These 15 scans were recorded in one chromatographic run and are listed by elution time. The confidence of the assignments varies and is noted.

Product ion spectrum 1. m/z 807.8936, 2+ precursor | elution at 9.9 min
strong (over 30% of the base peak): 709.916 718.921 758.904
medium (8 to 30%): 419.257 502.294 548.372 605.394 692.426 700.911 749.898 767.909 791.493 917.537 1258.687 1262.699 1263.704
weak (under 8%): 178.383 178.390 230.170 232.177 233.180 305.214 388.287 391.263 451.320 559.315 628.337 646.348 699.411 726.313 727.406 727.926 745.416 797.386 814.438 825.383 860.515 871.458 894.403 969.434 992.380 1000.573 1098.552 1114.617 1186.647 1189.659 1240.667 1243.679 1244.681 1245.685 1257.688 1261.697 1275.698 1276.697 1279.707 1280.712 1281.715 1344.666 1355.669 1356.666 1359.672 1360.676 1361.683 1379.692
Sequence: [TMTpro]-NT[Phospho]GS[Phospho]VSGPK[TMTpro]
Conf.: 98%
Bonds covered: 6 of 8
Source protein: Solute carrier family 12 member 1 (Slc12a1, P55014)
Explained peaks:
m/z 305.21: intact tag
m/z 391.26: a1+
m/z 419.26: b1+
m/z 451.32: y1+
m/z 502.29: b2-H3PO4+
m/z 548.37: y2+
m/z 559.32: b3-H3PO4+
m/z 605.39: y3+
m/z 692.43: y4+
m/z 726.31: b4-H3PO4+
m/z 758.90: parent-H3PO4++
m/z 791.49: y5+
m/z 825.38: b5-H3PO4+
m/z 860.52: y6-H3PO4+
m/z 917.54: y7-H3PO4+
m/z 969.43: b7-H3PO4+
m/z 992.38: b6-H2O+
m/z 1098.55: y8-H3PO4+

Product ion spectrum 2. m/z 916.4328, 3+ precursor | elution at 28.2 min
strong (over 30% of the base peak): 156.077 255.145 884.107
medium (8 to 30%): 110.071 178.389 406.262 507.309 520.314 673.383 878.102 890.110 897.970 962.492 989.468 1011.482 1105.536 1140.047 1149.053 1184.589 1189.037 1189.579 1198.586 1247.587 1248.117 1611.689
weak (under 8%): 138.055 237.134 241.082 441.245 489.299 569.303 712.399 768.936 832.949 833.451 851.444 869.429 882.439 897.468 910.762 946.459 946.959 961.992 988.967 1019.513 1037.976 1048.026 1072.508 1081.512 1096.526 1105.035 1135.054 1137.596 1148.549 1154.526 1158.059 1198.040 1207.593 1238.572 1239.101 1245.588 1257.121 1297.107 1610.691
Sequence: [TMTpro]-TTPS[Phospho]PLRPPASGSEEENGDSVVH
Conf.: 98%
Bonds covered: 8 of 22
Source protein: LRAT domain containing 1 (Lratd2, D3YXJ5)
Explained peaks:
m/z 110.07: Imm-H
m/z 156.08: y1+
m/z 237.13: y2-H2O+
m/z 255.15: y2+
m/z 406.26: b1+
m/z 441.25: y4+
m/z 489.30: b2-H2O+
m/z 507.31: b2+
m/z 520.31: b7-H3PO4++
m/z 569.30: b7++
m/z 673.38: b4-H3PO4+
m/z 832.95: b14-H3PO4++
m/z 833.45: b14-H3PO4++ isotope
m/z 897.47: b15-H3PO4++
m/z 897.97: b15-H3PO4++ isotope
m/z 910.76: parent-NH3+++
m/z 946.46: b15++
m/z 946.96: b15++ isotope
m/z 961.99: b16-H3PO4++
m/z 988.97: y19++
m/z 1105.04: b19-H3PO4++
m/z 1137.60: b7+
m/z 1148.55: b20-H3PO4++
m/z 1189.04: b20-NH3++
m/z 1238.57: b21-NH3++
m/z 1610.69: y16+
m/z 1611.69: y16+ isotope

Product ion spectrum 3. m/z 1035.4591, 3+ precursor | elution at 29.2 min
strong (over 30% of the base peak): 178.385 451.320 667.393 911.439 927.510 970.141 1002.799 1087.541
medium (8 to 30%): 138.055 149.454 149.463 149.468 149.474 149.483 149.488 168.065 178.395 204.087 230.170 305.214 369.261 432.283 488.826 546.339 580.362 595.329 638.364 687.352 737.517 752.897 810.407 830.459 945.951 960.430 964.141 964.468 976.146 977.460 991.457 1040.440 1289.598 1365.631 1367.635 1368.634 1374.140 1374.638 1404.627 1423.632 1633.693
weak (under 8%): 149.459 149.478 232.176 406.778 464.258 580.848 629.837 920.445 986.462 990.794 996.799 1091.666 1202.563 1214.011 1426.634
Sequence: [TMTpro]-K[TMTpro]GS[Phospho]LDS[Phospho]DNDDSDC[Carbamidomethyl]PYSEK[TMTpro]
Conf.: 99%
Bonds covered: 12 of 17
Source protein: Electrogenic sodium bicarbonate cotransporter 1 (Slc4a4, O88343)
Explained peaks:
m/z 305.21: intact tag
m/z 369.26: b1++
m/z 432.28: b3-H3PO4++
m/z 451.32: y1+
m/z 464.26: y5++
m/z 488.83: b4-H3PO4++
m/z 546.34: b5-H3PO4++
m/z 580.36: y2+
m/z 595.33: b5++
m/z 629.84: b6-H3PO4++
m/z 667.39: y3+
m/z 687.35: b7-H3PO4++
m/z 737.52: b1+
m/z 830.46: y4+
m/z 927.51: y5+
m/z 960.43: b12-H3PO4++
m/z 1002.80: parent-H3PO4+++
m/z 1040.44: b13-H3PO4++
m/z 1087.54: y6+
m/z 1091.67: b5-H3PO4+
m/z 1202.56: y7+
m/z 1214.01: b16-H3PO4++
m/z 1289.60: y8+
m/z 1404.63: y9+
m/z 1633.69: y11+

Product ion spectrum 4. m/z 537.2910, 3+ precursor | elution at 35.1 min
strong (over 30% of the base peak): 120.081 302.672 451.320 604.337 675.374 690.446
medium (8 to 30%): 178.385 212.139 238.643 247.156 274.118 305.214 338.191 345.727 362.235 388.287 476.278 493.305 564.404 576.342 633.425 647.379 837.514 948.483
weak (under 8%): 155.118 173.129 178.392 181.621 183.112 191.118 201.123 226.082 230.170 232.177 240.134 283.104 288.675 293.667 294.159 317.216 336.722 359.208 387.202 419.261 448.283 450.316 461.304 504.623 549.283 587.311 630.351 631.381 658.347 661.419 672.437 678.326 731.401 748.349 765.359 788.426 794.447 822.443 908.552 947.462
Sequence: [TMTpro]-GNQAFGS[Phospho]LK[TMTpro]
Conf.: 99%
Bonds covered: 8 of 8
Source protein: Sciellin (Scel, Q9EQG3)
Explained peaks:
m/z 120.08: Imm-F
m/z 305.21: intact tag
m/z 317.22: y3-H3PO4++
m/z 345.73: y4-H3PO4++
m/z 362.24: b1+
m/z 419.26: y5-H3PO4++
m/z 448.28: a2+
m/z 451.32: y1+
m/z 476.28: b2+
m/z 564.40: y2+
m/z 576.34: a3+
m/z 587.31: b3-NH3+
m/z 604.34: b3+
m/z 633.43: y3-H3PO4+
m/z 647.38: a4+
m/z 658.35: b4-NH3+
m/z 675.37: b4+
m/z 690.45: y4-H3PO4+
m/z 731.40: y3+
m/z 788.43: y4+
m/z 794.45: a5+
m/z 822.44: b5+
m/z 837.51: y5-H3PO4+
m/z 908.55: y6-H3PO4+
m/z 948.48: b7-H3PO4+

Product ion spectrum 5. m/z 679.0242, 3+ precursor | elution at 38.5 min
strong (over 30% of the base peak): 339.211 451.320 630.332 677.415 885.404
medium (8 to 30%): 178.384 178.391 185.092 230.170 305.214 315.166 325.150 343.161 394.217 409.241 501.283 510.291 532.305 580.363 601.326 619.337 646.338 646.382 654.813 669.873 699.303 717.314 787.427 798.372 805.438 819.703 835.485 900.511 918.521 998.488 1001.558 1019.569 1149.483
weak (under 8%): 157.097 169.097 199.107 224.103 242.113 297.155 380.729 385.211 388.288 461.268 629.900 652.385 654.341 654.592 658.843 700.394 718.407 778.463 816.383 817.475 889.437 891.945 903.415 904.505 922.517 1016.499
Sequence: [TMTpro]-SS[Phospho]ASVSLPSGTPEK[TMTpro]
Conf.: 75%
Close rivals: [TMTpro]-S[Phospho]SASVSLPSGTPEK[TMTpro] - 25%
Source protein: Uncharacterized protein (Q99PL9)
Explained peaks for the first candidate:
m/z 157.10: internal PS-CO
m/z 185.09: internal PS
m/z 199.11: internal TP
m/z 224.10: internal PSG-H2O
m/z 242.11: internal PSG
m/z 305.21: intact tag
m/z 339.21: y3++
m/z 343.16: internal PSGT
m/z 380.73: y4-H2O++
m/z 385.21: internal SLPS
m/z 409.24: y5-H2O++
m/z 451.32: y1+
m/z 461.27: b2-H3PO4+
m/z 501.28: y7-H2O++
m/z 510.29: y7++
m/z 532.31: b3-H3PO4+
m/z 580.36: y2+
m/z 619.34: b4-H3PO4+
m/z 677.42: y3+
m/z 699.30: b4-H2O+
m/z 717.31: b4+
m/z 718.41: b5-H3PO4+
m/z 778.46: y4+
m/z 798.37: b5-H2O+
m/z 805.44: b6-H3PO4+
m/z 816.38: b5+
m/z 817.48: y5-H2O+
m/z 835.49: y5+
m/z 885.40: b6-H2O+
m/z 903.42: b6+
m/z 904.51: y6-H2O+
m/z 918.52: b7-H3PO4+
m/z 922.52: y6+
m/z 998.49: b7-H2O+
m/z 1001.56: y7-H2O+
m/z 1016.50: b7+
m/z 1019.57: y7+

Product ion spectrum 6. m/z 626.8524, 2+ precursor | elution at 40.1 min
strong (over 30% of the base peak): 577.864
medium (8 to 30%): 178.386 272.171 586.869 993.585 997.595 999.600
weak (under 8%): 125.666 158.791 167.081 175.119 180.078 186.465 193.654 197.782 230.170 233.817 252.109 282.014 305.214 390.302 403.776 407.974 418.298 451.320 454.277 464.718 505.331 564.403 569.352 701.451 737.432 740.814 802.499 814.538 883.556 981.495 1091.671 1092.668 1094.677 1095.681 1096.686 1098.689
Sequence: [TMTpro]-LSPVIS[Phospho]PR
Conf.: 99%
Bonds covered: 6 of 7
Source protein: Phosphodiesterase (Pde4d, F6QFD1)
Explained peaks:
m/z 175.12: y1+
m/z 272.17: y2+
m/z 305.21: intact tag
m/z 390.30: a1+
m/z 418.30: b1+
m/z 454.28: y4-H3PO4+
m/z 505.33: b2+
m/z 577.86: parent-H3PO4++
m/z 701.45: b4+
m/z 737.43: y7-H3PO4+
m/z 814.54: b5+
m/z 883.56: b6-H3PO4+

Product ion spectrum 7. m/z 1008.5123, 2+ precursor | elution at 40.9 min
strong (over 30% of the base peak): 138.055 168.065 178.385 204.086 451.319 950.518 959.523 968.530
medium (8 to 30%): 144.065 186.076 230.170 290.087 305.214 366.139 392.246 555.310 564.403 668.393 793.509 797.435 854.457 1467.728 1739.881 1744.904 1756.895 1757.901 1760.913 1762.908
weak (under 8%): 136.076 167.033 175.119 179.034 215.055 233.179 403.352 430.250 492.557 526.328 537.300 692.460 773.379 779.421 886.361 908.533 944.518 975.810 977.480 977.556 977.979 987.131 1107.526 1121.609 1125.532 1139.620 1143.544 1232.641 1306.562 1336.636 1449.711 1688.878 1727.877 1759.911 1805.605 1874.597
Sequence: [TMTpro]-SYLEGSS[Phospho]DTQLK[TMTpro]
Conf.: 75%
Close rivals: [TMTpro]-SYLEGS[Phospho]SDTQLK[TMTpro] - 20%
Source protein: Probable ATP-dependent RNA helicase DDX20 (Ddx20, Q9JJY4)
Explained peaks for the first candidate:
m/z 136.08: Imm-Y
m/z 305.21: intact tag
m/z 392.25: b1+
m/z 451.32: y1+
m/z 537.30: b2-H2O+
m/z 555.31: b2+
m/z 564.40: y2+
m/z 668.39: b3+
m/z 692.46: y3+
m/z 779.42: b4-H2O+
m/z 793.51: y4+
m/z 797.44: b4+
m/z 854.46: b5+
m/z 908.53: y5+
m/z 959.52: parent-H3PO4++
m/z 977.56: y6-H3PO4+
m/z 1121.61: y8-H3PO4+
m/z 1125.53: b8-H3PO4+
m/z 1306.56: b9-H2O+
m/z 1467.73: b11-H3PO4+

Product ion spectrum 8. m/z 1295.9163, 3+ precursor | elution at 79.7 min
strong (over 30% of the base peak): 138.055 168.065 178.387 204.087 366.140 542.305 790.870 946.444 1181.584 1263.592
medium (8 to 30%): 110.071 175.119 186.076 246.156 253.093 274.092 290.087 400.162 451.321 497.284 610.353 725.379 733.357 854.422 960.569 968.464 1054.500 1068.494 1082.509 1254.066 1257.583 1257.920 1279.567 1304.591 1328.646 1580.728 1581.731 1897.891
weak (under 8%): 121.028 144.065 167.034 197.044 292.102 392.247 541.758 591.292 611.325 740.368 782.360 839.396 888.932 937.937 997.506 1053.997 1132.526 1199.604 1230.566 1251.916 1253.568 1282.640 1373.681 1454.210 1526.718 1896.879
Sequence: [TMTpro]-SFADENNVFHDPVDGWQNETPSGSLES[Phospho]PAQAR
Conf.: 98%
Bonds covered: 18 of 31
Explained peaks:
m/z 110.07: Imm-H
m/z 175.12: y1+
m/z 246.16: y2+
m/z 392.25: b1+
m/z 400.16: internal FHD
m/z 542.31: y5+
m/z 610.35: b3+
m/z 611.33: y6-H3PO4+
m/z 725.38: b4+
m/z 733.36: b10++
m/z 740.37: y7-H3PO4+
m/z 782.36: b11-NH3++
m/z 790.87: b11++
m/z 839.40: b12++
m/z 854.42: b5+
m/z 888.93: b13++
m/z 937.94: b14-NH3++
m/z 946.44: b14++
m/z 968.46: b6+
m/z 997.51: y10-H3PO4+
m/z 1054.50: a7+
m/z 1082.51: b7+
m/z 1181.58: b8+
m/z 1230.57: y23-H3PO4++
m/z 1253.57: b19++
m/z 1254.07: b19++ isotope
m/z 1279.57: y12+
m/z 1282.64: y13-H3PO4+
m/z 1328.65: b9+
m/z 1580.73: b11+
m/z 1581.73: b11+ isotope
m/z 1896.88: y18-H3PO4+
m/z 1897.89: y18-H3PO4+ isotope

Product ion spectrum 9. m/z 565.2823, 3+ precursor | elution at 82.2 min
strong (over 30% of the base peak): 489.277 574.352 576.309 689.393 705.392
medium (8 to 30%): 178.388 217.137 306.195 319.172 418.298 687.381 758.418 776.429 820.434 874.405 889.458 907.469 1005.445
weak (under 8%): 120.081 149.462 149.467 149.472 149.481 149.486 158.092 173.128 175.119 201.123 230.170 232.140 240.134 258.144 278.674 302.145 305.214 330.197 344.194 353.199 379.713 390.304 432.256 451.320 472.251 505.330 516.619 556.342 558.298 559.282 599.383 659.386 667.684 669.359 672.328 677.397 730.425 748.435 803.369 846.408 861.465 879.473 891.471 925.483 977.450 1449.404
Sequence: [TMTpro]-LSS[Phospho]MAMISGLSGR
Conf.: 90%
Close rivals: [TMTpro]-LS[Phospho]SMAMISGLSGR - 5%
Bonds covered: 12 of 12
Source protein: Myosin light chain kinase, smooth muscle (Mylk, Q6PDN3)
Explained peaks for the first candidate:
m/z 158.09: y1-NH3+
m/z 173.13: internal IS-CO
m/z 175.12: y1+
m/z 201.12: internal IS
m/z 232.14: y2+
m/z 240.13: internal ISG-H2O
m/z 258.14: internal ISG
m/z 302.15: y3-NH3+
m/z 305.21: intact tag
m/z 319.17: y3+
m/z 390.30: a1+
m/z 418.30: b1+
m/z 432.26: y4+
m/z 472.25: y5-NH3+
m/z 489.28: y5+
m/z 505.33: b2+
m/z 558.30: y6-H2O+
m/z 559.28: parent-H2O+++
m/z 574.35: b3-H3PO4+
m/z 576.31: y6+
m/z 672.33: b3+
m/z 689.39: y7+
m/z 705.39: b4-H3PO4+
m/z 776.43: b5-H3PO4+
m/z 803.37: b4+
m/z 820.43: y8+
m/z 846.41: a5+
m/z 874.41: b5+
m/z 891.47: y9+
m/z 907.47: b6-H3PO4+
m/z 977.45: a6+
m/z 1005.45: b6+

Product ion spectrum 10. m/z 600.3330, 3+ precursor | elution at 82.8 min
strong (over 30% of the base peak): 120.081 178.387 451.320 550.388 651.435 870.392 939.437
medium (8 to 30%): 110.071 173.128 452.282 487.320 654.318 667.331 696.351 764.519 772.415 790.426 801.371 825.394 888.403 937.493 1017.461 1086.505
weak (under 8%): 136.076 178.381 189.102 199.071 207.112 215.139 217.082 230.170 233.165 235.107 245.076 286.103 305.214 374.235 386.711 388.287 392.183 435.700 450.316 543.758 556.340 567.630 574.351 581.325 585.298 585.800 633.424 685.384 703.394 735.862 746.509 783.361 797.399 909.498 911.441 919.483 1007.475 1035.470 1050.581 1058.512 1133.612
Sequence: [TMTpro]-S[Phospho]ISESFLTVK[TMTpro]
Conf.: 98%
Bonds covered: 7 of 9
Source protein: Protein phosphatase Slingshot homolog 2 (Ssh2, Q5SW75)
Explained peaks:
m/z 120.08: Imm-F
m/z 199.07: internal SE-H2O
m/z 207.11: internal SF-CO
m/z 215.14: internal LT
m/z 217.08: internal SE
m/z 235.11: internal SF
m/z 305.21: intact tag
m/z 451.32: y1+
m/z 487.32: b2-H3PO4+
m/z 550.39: y2+
m/z 574.35: b3-H3PO4+
m/z 585.30: b2+
m/z 633.42: y3-H2O+
m/z 651.44: y3+
m/z 654.32: b3-H2O+
m/z 703.39: b4-H3PO4+
m/z 746.51: y4-H2O+
m/z 764.52: y4+
m/z 783.36: b4-H2O+
m/z 790.43: b5-H3PO4+
m/z 801.37: b4+
m/z 870.39: b5-H2O+
m/z 888.40: b5+
m/z 937.49: b6-H3PO4+
m/z 1007.48: a6+
m/z 1017.46: b6-H2O+
m/z 1035.47: b6+
m/z 1050.58: b7-H3PO4+

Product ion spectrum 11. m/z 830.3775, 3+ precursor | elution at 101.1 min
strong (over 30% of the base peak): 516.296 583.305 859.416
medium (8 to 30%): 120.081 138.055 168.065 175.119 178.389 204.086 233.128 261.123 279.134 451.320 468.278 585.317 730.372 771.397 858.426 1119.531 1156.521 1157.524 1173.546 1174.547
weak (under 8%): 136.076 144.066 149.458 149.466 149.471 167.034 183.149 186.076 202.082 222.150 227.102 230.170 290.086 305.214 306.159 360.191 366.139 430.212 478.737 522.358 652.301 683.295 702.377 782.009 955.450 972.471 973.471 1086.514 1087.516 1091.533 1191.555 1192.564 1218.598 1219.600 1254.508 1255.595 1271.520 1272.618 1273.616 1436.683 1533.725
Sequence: [TMTpro]-YDFEPYVSNNSWS[Phospho]PIMR
Conf.: 99%
Bonds covered: 11 of 16
Source protein: Rho GTPase-activating protein 45 (Arhgap45, Q3TBD2)
Explained peaks:
m/z 120.08: Imm-F
m/z 136.08: Imm-Y
m/z 175.12: y1+
m/z 202.08: internal SN
m/z 227.10: internal EP
m/z 233.13: internal PY-CO
m/z 261.12: internal PY
m/z 305.21: intact tag
m/z 306.16: y2+
m/z 360.19: internal PYV
m/z 468.28: b1+
m/z 516.30: y4+
m/z 583.31: b2+
m/z 585.32: y5-H3PO4+
m/z 683.30: y5+
m/z 702.38: a3+
m/z 730.37: b3+
m/z 771.40: y6-H3PO4+
m/z 858.43: y7-H3PO4+
m/z 859.42: b4+
m/z 972.47: y8-H3PO4+
m/z 973.47: y8-H3PO4+ isotope
m/z 1086.51: y9-H3PO4+
m/z 1087.52: y9-H3PO4+ isotope
m/z 1091.53: a6+
m/z 1119.53: b6+
m/z 1173.55: y10-H3PO4+
m/z 1174.55: y10-H3PO4+ isotope
m/z 1218.60: b7+
m/z 1219.60: b7+ isotope
m/z 1254.51: y10-NH3+
m/z 1271.52: y10+
m/z 1272.62: y11-H3PO4+
m/z 1273.62: y11-H3PO4+ isotope
m/z 1533.73: b10+

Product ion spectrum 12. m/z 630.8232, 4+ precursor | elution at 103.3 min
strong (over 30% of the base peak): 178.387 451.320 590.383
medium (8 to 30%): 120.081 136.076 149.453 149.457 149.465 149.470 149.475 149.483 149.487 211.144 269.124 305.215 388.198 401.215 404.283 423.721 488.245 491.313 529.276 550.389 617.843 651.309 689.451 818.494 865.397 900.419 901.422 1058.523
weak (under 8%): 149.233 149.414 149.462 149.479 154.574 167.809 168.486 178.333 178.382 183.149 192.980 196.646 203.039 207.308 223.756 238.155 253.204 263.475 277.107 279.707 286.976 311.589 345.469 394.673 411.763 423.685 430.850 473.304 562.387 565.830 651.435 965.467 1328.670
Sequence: [TMTpro]-VSVVEPGNFIAATS[Phospho]LYSPER
Conf.: 65%
Close rivals: [TMTpro]-VSVVEPGNFIAAT[Phospho]SLYSPER - 25%
Source protein: D-beta-hydroxybutyrate dehydrogenase, mitochondrial (Bdh1, Q80XN0)
Explained peaks for the first candidate:
m/z 120.08: Imm-F
m/z 136.08: Imm-Y
m/z 269.12: internal PGN
m/z 305.22: intact tag
m/z 401.22: y3+
m/z 404.28: b1+
m/z 473.30: b2-H2O+
m/z 488.25: y4+
m/z 491.31: b2+
m/z 529.28: internal PGNFI
m/z 562.39: a3+
m/z 590.38: b3+
m/z 651.31: y5+
m/z 689.45: b4+
m/z 818.49: b5+

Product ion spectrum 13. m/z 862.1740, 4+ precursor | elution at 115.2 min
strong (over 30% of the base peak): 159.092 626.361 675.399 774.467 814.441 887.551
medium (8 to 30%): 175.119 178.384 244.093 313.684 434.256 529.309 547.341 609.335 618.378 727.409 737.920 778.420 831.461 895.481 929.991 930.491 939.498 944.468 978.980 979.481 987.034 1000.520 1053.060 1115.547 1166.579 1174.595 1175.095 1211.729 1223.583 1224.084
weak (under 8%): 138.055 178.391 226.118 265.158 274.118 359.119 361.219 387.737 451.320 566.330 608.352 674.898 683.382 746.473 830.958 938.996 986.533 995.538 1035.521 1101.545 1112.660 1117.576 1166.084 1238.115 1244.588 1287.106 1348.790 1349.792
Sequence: [TMTpro]-ELAGVLPQVHGS[Phospho]WESLNEDWSTPPASVR
Conf.: 99%
Bonds covered: 19 of 27
Source protein: Cdc42 effector protein 1 (Cdc42ep1, Q91W92)
Explained peaks:
m/z 159.09: Imm-W
m/z 175.12: y1+
m/z 226.12: internal PQ
m/z 244.09: internal NE
m/z 265.16: y5++
m/z 274.12: internal WS
m/z 313.68: y6++
m/z 359.12: internal NED
m/z 361.22: y3+
m/z 434.26: b1+
m/z 529.31: y5+
m/z 547.34: b2+
m/z 608.35: y6-H2O+
m/z 609.34: y6-NH3+
m/z 618.38: b3+
m/z 626.36: y6+
m/z 674.90: b10++
m/z 675.40: b4+
m/z 727.41: y7+
m/z 737.92: b12-H3PO4++
m/z 746.47: a5+
m/z 774.47: b5+
m/z 814.44: y8+
m/z 830.96: b13-H3PO4++
m/z 831.46: b13-H3PO4++ isotope
m/z 887.55: b6+
m/z 895.48: b14-H3PO4++
m/z 939.00: b15-H3PO4++
m/z 939.50: b15-H3PO4++ isotope
m/z 944.47: b14++
m/z 978.98: b15-H2O++
m/z 979.48: b15-H2O++ isotope
m/z 995.54: b16-H3PO4++
m/z 1000.52: y9+
m/z 1035.52: b16-H2O++
m/z 1101.55: b17++
m/z 1112.66: b8+
m/z 1115.55: y10+
m/z 1174.60: b19-H3PO4++
m/z 1211.73: b9+
m/z 1223.58: b19++
m/z 1224.08: b19++ isotope
m/z 1244.59: y11+
m/z 1348.79: b10+
m/z 1349.79: b10+ isotope

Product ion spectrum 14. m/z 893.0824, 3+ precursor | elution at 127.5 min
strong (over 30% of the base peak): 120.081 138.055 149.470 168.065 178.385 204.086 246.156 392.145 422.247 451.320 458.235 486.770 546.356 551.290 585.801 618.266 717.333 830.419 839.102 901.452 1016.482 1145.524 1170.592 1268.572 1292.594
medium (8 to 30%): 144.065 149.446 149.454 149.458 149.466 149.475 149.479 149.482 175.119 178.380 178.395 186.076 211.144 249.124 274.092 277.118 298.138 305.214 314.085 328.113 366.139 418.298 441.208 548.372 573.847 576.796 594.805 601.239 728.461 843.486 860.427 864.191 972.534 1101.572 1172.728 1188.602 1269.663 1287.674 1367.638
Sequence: [TMTpro]-LQLS[Phospho]DEESVFEDALVC[Carbamidomethyl]PDAR
Conf.: 99%
Bonds covered: 12 of 19
Source protein: Pleckstrin homology-like domain family B member 2 (Phldb2, Q8K1N2)
Explained peaks:
m/z 120.08: Imm-F
m/z 175.12: y1+
m/z 246.16: y2+
m/z 249.12: internal FE-CO
m/z 277.12: internal FE
m/z 305.21: intact tag
m/z 392.15: internal FED
m/z 418.30: b1+
m/z 441.21: y4-NH3+
m/z 458.24: y4+
m/z 546.36: b2+
m/z 601.24: y5-NH3+
m/z 618.27: y5+
m/z 717.33: y6+
m/z 728.46: b4-H3PO4+
m/z 830.42: y7+
m/z 843.49: b5-H3PO4+
m/z 860.43: parent-H3PO4+++
m/z 901.45: y8+
m/z 972.53: b6-H3PO4+
m/z 1016.48: y9+
m/z 1101.57: b7-H3PO4+
m/z 1145.52: y10+
m/z 1188.60: b8-H3PO4+
m/z 1268.57: b8-H2O+
m/z 1287.67: b9-H3PO4+
m/z 1292.59: y11+
m/z 1367.64: b9-H2O+

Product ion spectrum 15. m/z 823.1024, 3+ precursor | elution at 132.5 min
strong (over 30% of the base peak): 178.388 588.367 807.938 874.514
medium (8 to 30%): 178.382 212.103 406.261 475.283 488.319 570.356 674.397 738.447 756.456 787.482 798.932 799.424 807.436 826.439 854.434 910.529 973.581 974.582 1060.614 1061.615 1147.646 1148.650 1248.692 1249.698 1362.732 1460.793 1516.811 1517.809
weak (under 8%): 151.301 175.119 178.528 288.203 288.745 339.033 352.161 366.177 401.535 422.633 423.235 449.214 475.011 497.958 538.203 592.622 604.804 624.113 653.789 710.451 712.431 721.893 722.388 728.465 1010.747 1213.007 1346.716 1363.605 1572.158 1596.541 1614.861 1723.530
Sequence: [TMTpro]-TS[Phospho]LPAPGPNTSSVSLWSILR
Conf.: 98%
Bonds covered: 14 of 19
Explained peaks:
m/z 175.12: y1+
m/z 212.10: internal PN
m/z 288.20: y2+
m/z 366.18: internal PGPN
m/z 406.26: b1+
m/z 475.28: b2-H3PO4+
m/z 488.32: y4+
m/z 588.37: b3-H3PO4+
m/z 674.40: y5+
m/z 756.46: b5-H3PO4+
m/z 787.48: y6+
m/z 807.44: y15++
m/z 826.44: a5+
m/z 854.43: b5+
m/z 874.51: y7+
m/z 910.53: b7-H3PO4+
m/z 973.58: y8+
m/z 974.58: y8+ isotope
m/z 1060.61: y9+
m/z 1061.62: y9+ isotope
m/z 1147.65: y10+
m/z 1148.65: y10+ isotope
m/z 1248.69: y11+
m/z 1249.70: y11+ isotope
m/z 1362.73: y12+
m/z 1516.81: y14+
m/z 1517.81: y14+ isotope

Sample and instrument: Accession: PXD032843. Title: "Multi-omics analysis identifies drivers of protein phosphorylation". Species: Mus musculus. The study asks which genetic factors drive protein phosphorylation across genetically diverse mice. Heart, kidney and liver from one male and one female mouse of each of 58 Collaborative Cross strains were profiled for proteins, phosphopeptides and transcripts. Phosphorylation QTL were mapped and mediation analysis identified kinases and other regulators. Each run is a TMT multiplex of many mice. The sample was digested using trypsin. Acquired with HCD fragmentation.